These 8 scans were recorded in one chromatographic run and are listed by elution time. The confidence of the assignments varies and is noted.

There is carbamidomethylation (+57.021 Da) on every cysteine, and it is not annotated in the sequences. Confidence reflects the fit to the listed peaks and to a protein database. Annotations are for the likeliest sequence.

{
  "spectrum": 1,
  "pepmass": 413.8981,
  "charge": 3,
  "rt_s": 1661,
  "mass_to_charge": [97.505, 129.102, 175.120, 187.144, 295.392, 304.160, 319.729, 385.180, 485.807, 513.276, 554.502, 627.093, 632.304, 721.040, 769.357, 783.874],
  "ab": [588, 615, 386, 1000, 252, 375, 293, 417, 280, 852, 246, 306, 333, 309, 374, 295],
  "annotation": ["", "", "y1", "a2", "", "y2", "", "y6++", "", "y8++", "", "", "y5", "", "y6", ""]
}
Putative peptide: TLKKHVNDER (near certain)
Residues the ladder does not order: T1-L2, V6-D8

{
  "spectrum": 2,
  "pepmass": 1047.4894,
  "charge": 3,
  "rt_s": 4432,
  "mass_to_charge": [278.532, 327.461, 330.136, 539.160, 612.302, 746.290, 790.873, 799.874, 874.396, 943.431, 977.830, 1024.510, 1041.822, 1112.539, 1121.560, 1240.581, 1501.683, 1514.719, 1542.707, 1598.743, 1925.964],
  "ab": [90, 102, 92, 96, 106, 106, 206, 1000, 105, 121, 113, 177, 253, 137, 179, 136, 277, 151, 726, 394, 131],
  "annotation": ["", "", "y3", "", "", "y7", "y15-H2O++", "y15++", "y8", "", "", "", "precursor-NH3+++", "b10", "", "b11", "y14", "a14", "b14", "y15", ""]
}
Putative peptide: ALEAAQRNEEQQSSPPMGQTLKEEASHSS (very likely)
Residues the ladder does not order: A1-E10, Q12-S14, P16-L21, E23-S26, H27-S29

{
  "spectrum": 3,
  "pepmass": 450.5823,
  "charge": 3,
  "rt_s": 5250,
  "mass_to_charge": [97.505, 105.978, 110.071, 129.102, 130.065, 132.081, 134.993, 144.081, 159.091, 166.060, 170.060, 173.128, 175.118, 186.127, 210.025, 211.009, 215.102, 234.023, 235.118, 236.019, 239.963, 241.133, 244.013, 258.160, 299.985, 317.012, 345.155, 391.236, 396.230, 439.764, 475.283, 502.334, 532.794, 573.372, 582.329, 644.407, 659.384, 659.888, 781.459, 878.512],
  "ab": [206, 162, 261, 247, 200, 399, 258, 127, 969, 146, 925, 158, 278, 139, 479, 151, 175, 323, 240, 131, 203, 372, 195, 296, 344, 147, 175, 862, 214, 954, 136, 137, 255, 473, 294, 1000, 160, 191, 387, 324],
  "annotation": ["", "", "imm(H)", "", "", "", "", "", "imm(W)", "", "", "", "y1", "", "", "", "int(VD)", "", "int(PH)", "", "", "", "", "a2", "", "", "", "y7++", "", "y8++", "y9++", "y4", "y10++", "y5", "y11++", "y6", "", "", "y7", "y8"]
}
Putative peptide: WVDAPHAATILR (near certain)
Residues the ladder does not order: T9-L11

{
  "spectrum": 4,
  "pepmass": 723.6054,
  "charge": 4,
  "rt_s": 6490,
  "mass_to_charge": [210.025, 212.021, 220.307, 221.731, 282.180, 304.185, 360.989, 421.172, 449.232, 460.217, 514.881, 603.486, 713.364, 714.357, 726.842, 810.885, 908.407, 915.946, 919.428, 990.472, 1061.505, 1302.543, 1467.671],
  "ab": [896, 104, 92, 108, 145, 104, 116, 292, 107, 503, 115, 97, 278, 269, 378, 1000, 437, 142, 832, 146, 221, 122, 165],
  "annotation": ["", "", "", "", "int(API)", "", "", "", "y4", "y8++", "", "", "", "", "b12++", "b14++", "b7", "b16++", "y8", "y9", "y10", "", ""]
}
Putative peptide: YRMPTQMPKFDGPAPIAAPQNMNSTK (very likely)
Residues the ladder does not order: Y1-M7, P8-G12, P13-A14, P15-I16, P19-M22, N23-K26

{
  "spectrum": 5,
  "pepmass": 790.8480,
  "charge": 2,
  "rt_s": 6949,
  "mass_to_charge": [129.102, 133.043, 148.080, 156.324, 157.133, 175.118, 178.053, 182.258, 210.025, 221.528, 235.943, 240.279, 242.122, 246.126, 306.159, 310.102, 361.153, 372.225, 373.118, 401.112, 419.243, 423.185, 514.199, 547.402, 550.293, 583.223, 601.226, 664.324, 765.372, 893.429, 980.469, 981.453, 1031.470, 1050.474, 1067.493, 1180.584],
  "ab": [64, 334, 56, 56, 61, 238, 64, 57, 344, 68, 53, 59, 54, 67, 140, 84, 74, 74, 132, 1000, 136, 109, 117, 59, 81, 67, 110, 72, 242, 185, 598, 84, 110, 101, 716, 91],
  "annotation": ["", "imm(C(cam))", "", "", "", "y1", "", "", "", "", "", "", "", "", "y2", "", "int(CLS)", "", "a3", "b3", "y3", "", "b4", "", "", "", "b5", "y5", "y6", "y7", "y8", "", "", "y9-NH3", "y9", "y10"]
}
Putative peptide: [-17.0265]-QECLSSQTNMLMR (near certain)
Residues the ladder does not order: Q1-C3, N9-M10

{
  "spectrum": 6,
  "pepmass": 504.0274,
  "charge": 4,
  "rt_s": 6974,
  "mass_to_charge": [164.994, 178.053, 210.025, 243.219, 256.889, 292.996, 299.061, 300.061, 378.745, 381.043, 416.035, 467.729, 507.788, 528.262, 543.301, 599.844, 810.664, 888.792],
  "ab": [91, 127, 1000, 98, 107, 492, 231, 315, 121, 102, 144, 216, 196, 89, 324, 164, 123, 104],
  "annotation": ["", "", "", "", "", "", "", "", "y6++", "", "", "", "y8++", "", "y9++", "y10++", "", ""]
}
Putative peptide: SLRGGEQSLAEELRALQR (toss-up)

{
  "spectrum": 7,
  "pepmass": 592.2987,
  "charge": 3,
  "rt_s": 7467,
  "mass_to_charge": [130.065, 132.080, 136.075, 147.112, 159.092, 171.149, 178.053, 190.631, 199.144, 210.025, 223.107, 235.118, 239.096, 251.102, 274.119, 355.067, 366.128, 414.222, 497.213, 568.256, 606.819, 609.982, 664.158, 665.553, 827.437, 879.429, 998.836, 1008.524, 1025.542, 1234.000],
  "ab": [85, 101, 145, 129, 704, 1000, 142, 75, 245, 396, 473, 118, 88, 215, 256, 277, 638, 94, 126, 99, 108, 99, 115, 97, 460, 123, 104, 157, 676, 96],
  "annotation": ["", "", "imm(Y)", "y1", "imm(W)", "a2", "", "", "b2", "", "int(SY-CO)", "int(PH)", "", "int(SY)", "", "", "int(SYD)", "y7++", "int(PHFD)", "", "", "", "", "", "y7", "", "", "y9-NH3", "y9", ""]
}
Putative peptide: VVSYDWPTPHFDALK (very likely)
Residues the ladder does not order: S3-W6, P7-T8, P9-L14

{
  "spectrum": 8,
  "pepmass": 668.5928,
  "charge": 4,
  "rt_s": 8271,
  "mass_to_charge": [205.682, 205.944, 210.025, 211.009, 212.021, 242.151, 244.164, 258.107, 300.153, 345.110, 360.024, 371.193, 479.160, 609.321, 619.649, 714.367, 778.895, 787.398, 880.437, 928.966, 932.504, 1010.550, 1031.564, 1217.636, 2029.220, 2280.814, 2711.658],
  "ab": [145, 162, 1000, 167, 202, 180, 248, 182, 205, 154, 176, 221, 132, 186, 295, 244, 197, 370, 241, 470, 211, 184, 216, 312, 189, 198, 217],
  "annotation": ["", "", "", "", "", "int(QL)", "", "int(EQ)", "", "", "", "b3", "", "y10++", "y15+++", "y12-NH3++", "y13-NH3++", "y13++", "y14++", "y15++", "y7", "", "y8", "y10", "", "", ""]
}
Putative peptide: LEQLSPFPWEQVADVLEKYHSR (very likely)
Residues the ladder does not order: L1-Q3, L4-F7, E10-V12, A13-D14, L16-R22

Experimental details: Organisms in this study: Leishmania tarentolae and Trypanosoma cruzi cruzi. Digestion was done with trypsin. Instrument for these spectra: Q Exactive.